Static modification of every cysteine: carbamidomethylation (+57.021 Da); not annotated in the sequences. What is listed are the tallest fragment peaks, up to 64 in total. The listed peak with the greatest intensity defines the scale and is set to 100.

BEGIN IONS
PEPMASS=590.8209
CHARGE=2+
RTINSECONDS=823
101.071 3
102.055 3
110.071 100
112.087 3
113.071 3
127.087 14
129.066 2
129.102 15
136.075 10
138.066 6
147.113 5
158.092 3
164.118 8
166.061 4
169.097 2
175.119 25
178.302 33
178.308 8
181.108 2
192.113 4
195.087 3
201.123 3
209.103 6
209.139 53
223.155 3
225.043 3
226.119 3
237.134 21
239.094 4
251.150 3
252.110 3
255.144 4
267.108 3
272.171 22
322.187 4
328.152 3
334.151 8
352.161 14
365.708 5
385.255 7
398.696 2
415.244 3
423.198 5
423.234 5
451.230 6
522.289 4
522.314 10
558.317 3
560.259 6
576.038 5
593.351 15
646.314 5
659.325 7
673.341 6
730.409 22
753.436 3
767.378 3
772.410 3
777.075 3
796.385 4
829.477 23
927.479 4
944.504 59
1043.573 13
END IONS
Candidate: HVDVHAHIPR 0.99
Mods: none
Formula: C52H81N19O13
Share of listed intensity explained: 72%
Bonds covered: 9 of 9
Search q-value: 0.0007
Measured neutral mass: 1179.627 Da
Annotated peaks:
* 175.119 = y1
* 272.171 = y2
* 385.255 = y3
* 522.314 = y4
* 593.351 = y5
* 730.409 = y6
* 365.708 = y6(2+)
* 829.477 = y7
* 415.244 = y7(2+)
* 944.504 = y8
* 1043.573 = y9
* 522.289 = y9(2+)
* 237.134 = b2
* 352.161 = b3
* 451.230 = b4
* 659.325 = b6
* 796.385 = b7
* 398.696 = b7(2+)
* 158.092 = y1-17
* 255.144 = y2-17
* 927.479 = y8-17
* 334.151 = b3-18
* 209.139 = a2
* 423.234 = a4
* 181.108 = int(HA-28)
* 209.103 = int(HA)
* 223.155 = int(HI-28)
* 251.150 = int(HI)
* 322.187 = int(AHI)
* 423.198 = int(DVHA)
* 110.071 = imm H
* 112.087 = imm R-17

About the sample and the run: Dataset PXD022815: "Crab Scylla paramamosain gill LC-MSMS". Sample from Scylla paramamosain. Proteins were cut into peptides with trypsin. Fragmentation: HCD; instrument: Orbitrap Fusion Lumos.